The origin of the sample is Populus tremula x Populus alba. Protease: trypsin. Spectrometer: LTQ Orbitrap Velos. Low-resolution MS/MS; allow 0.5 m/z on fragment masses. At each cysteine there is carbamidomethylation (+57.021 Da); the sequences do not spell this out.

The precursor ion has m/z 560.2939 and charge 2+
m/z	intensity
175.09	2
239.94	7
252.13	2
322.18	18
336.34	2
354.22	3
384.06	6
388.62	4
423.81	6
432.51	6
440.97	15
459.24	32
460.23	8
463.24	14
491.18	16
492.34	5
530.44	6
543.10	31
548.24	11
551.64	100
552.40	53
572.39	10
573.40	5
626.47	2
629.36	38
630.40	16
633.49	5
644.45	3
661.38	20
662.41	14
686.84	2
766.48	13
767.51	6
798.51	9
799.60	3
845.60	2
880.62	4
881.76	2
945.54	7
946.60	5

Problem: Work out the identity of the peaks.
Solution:
| m/z | ion |
|---|---|
| 175.09 | y(1) |
| 322.18 | y(2) |
| 459.24 | y(3) |
| 572.39 | y(4) |
| 629.36 | y(5) |
| 766.48 | y(6) |
| 440.97 | y(7)++ |
| 354.22 | b(3) |
| 491.18 | b(4) |
| 548.24 | b(5) |
| 661.38 | b(6) |
| 798.51 | b(7) |
| 945.54 | b(8) |
| 644.45 | b(6)-NH3 |
| 463.24 | a(4) |
| 551.64 | prec-H2O++ |
| 460.23 | y(3) iso1 |
| 492.34 | b(4) iso1 |
| 573.40 | y(4) iso1 |
| 630.40 | y(5) iso1 |
| 767.51 | y(6) iso1 |
| 799.60 | b(7) iso1 |

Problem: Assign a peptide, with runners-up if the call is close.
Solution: [Gln->pyro-Glu]-QKNHGIHFR
Est. probability: 99%

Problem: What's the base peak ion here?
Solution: For m/z 551.64, the assignment is prec-H2O++: the whole peptide after loss of water.

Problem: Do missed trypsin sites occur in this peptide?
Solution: It contains 1, located after K2.

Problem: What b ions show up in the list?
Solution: b3, b4, b5, b6, b7 and b8.